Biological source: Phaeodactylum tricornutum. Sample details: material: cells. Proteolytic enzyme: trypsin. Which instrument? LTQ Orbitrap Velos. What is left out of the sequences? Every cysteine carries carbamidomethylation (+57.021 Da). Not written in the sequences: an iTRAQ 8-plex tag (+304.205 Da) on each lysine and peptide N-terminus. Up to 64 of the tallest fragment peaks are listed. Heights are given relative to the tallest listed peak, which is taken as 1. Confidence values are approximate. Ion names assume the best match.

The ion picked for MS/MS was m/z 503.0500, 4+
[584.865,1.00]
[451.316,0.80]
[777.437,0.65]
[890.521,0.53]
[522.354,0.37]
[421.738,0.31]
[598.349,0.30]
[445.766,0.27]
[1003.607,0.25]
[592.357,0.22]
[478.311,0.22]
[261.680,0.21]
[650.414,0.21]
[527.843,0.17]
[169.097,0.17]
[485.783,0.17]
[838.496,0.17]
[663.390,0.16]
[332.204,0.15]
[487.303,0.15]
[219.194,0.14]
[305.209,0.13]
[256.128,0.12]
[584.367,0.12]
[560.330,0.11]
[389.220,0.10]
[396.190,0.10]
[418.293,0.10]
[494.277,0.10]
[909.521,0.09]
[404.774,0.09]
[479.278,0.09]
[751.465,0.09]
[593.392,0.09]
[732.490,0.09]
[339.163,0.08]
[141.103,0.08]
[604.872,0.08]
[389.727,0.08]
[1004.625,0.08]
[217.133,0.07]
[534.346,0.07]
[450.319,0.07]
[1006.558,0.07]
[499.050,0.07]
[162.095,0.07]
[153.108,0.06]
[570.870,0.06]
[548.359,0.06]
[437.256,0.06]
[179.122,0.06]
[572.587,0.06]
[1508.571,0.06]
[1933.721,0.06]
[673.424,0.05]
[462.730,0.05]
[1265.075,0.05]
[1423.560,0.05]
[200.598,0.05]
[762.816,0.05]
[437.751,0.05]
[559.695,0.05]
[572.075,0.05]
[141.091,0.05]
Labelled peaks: 451.316 y1, 777.437 b5, 890.521 b6, 522.354 y2, 1003.607 b7, 592.357 b3, 261.680 y2^2, 650.414 y4, 169.097 internal PA, 838.496 y6, 663.390 b4, 305.209 whole tag, 256.128 internal PAS, 560.330 y9^2, 909.521 y7, 479.278 b2, 751.465 y5, 593.392 y3, 141.103 internal PA-CO
First choice: SSLANLIPASTGAAK
Conf.: 0.99
Mods: only the fixed ones | Molecular formula: C74[13C]14H153N23[15N]2O27 | Precursor error: -3.4 ppm | Intensity explained: 46% | Bond coverage: 13 of 14 | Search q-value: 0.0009 | From protein: Glyceraldehyde-3-phosphate dehydrogenase (GapC2, Q9M7R3) | Order taken from the database: S1-S2